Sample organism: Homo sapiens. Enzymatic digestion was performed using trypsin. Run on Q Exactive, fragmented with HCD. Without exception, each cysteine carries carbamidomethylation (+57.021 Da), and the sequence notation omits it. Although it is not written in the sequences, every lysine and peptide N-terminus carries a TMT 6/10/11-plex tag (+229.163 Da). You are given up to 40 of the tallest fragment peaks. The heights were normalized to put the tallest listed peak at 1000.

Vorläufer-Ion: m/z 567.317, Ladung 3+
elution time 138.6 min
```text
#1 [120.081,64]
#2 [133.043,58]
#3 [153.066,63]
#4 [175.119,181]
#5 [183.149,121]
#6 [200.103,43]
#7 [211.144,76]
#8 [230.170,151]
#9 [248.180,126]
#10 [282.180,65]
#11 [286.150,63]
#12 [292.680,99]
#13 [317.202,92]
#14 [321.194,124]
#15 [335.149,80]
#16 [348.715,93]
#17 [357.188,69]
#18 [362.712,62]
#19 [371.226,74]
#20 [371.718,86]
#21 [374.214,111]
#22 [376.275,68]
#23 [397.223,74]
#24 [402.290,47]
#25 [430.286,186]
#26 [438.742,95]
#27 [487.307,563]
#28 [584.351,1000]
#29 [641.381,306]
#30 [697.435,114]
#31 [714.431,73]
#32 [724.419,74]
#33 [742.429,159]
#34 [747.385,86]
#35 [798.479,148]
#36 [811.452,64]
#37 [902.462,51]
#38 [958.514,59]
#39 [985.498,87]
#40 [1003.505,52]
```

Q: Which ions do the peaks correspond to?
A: 487.31 is b(3), 641.38 is b(5), 430.29 is b(2), 175.12 is y(1), 742.43 is b(6), 230.17 is tag ion, 798.48 is y(7), 183.15 is int. LP-CO, 697.44 is y(6), 374.21 is y(3), 292.68 is y(5)++, 317.20 is b(1), 985.50 is b(8)-H2O, 211.14 is int. LP, 724.42 is b(6)-H2O, 714.43 is a(6), 357.19 is y(3)-NH3, 282.18 is int. PLA, 286.15 is y(2)-NH3, 958.51 is y(8), 133.04 is imm(C(cam)), 1003.51 is b(8), 902.46 is b(7), 402.29 is a(2), 200.10 is int. AQ

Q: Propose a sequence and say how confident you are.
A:
#1 SLGPGTCTLPLAQR (very strong, 99%)

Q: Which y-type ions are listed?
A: y1, y3, y5, y6, y7 and y8.